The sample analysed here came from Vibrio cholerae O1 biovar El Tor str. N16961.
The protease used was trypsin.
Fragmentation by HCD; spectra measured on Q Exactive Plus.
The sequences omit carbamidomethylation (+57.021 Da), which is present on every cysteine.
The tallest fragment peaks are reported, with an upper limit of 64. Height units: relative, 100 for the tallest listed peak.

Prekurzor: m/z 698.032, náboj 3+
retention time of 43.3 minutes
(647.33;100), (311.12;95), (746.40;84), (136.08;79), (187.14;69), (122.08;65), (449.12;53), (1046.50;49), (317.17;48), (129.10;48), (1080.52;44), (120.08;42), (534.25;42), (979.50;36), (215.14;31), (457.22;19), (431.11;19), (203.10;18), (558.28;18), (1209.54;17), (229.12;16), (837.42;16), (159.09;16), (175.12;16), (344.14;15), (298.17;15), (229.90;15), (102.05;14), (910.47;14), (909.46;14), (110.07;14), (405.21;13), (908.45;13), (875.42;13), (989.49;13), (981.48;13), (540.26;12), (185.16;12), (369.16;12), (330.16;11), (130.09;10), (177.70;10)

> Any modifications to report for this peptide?
No, none.

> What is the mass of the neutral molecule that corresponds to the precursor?
Mass (neutral) 2091.074 Da, computed as (m/z − 1.00728) × 3.

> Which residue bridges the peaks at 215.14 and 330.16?
The match is aspartate (D): gap 115.02, residue mass 115.03.

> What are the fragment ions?
175.12 is y1, 405.21 is y3, 534.25 is y4, 647.33 is y5, 746.40 is y6, 989.49 is y8, 1046.50 is y9, 215.14 is b2, 330.16 is b3, 558.28 is b5, 540.26 is b5-H2O, 187.14 is a2, 229.12 is internal-LD, 344.14 is internal-DLD, 457.22 is internal-LDLD, 102.05 is immonium E, 136.08 is immonium Y

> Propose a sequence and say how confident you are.
1. TLDLDIVLYGNEVIETER - 0.99

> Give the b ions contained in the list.
b2, b3 and b5.

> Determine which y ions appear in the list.
y1, y3, y4, y5, y6, y8 and y9.

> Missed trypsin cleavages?
None.

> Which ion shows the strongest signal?
mz=647.33; ion=y5; description=the last 5 residues (IETER), charge 1+